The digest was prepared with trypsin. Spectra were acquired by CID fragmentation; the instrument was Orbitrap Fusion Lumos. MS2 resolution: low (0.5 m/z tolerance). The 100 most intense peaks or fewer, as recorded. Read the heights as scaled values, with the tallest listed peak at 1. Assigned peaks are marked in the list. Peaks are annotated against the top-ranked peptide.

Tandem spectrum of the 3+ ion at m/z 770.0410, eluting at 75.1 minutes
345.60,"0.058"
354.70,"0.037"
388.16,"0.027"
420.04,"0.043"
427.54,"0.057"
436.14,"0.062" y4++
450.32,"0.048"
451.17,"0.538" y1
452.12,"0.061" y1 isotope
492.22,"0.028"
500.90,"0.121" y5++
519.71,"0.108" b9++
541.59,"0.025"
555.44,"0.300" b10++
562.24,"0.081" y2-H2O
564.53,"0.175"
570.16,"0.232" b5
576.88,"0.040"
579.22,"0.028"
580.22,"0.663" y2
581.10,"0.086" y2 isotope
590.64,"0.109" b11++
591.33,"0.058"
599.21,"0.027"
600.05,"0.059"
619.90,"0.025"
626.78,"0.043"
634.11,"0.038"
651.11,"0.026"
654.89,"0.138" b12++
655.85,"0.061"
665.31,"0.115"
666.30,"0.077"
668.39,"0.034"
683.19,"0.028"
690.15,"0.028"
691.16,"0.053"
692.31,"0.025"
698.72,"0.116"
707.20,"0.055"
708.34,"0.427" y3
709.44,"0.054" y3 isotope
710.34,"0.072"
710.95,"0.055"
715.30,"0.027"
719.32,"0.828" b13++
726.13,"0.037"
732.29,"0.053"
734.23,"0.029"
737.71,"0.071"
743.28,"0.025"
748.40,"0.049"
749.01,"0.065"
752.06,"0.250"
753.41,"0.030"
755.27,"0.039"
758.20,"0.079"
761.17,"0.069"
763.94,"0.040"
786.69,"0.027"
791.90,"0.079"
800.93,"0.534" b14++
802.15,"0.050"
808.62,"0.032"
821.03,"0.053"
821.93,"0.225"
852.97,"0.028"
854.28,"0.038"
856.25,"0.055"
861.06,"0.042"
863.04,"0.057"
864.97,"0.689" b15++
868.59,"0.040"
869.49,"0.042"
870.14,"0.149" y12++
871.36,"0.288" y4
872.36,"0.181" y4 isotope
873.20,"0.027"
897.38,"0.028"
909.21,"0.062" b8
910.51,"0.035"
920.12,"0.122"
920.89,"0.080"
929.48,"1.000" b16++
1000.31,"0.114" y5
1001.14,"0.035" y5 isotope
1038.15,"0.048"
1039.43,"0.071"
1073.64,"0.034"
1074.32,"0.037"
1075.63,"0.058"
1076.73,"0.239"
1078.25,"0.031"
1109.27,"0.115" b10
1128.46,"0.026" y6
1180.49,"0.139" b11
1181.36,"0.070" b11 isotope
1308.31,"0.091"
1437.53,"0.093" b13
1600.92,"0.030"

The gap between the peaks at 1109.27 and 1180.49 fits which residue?
Taking the difference yields 71.22, in agreement with alanine (A), residue mass 71.04.

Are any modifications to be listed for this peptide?
Yes, the peptide has oxidation on M4 and a TMTpro tag on K17.

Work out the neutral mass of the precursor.
2307.101 Da, calculated as (m/z − 1.00728) × 3.

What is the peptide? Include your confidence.
DHAM[+15.9949]VPLEEAAQEYQEK[+304.2071]
ID confidence: secure, 98%
Close rivals: n/a

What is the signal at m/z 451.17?
The signal at m/z 451.17 is annotated y1: the last residue (K), charge 1+.

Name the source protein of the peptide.
E3 ubiquitin-protein ligase TRIM21 (TRIM21, P19474), residues 122 to 138.

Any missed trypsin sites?
No site was missed.

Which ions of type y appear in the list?
y1, y2, y3, y4, y5, y6 and y12.